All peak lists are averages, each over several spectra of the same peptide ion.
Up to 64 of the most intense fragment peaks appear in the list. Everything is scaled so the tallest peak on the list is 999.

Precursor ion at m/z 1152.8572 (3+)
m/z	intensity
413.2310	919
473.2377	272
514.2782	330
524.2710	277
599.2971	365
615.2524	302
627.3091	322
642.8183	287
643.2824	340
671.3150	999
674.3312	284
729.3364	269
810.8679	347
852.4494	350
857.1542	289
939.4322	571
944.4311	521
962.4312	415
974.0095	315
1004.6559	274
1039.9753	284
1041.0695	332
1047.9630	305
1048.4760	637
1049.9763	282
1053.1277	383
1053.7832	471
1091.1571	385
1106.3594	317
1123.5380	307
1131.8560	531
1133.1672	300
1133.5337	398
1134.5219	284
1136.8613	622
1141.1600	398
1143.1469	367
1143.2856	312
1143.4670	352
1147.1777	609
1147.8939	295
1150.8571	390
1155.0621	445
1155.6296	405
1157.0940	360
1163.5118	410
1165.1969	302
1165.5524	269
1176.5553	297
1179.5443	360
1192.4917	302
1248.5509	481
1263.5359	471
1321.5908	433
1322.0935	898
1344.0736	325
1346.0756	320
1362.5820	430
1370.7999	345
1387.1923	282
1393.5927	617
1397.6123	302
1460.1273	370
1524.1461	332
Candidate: ADLLEEGSFDDAVM(+15.99)AC(+57.02)EGVFHTASPVVTGSNSK [fairly high]
Modifications: oxidation on M14 and carbamidomethylation on C16 | Calculated mass: 3455.5497 Da | Explained intensity: 35% | Bond coverage: 9 of 32 | Order not shown by the fragments: A1-L3, G7-S8, M14-F20, H21-K33
Assigned peaks: b4 413.2310; b5-H2O 524.2710; y13 2+ 642.8183; b6 671.3150; y7-H2O 674.3312; b9-H2O 944.4311; b9 962.4312; y20 2+ 1047.9630; y20 2+ 13C 1048.4760; y30 3+ 1053.1277; prec-NH3 3+ 1147.1777; b11 1192.4917; b12 1263.5359; y25 2+ 1321.5908; y25 2+ 13C 1322.0935; b13 1362.5820; y27 2+ 1393.5927

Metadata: Source species: Zea mays. Fragment ions were generated by CID.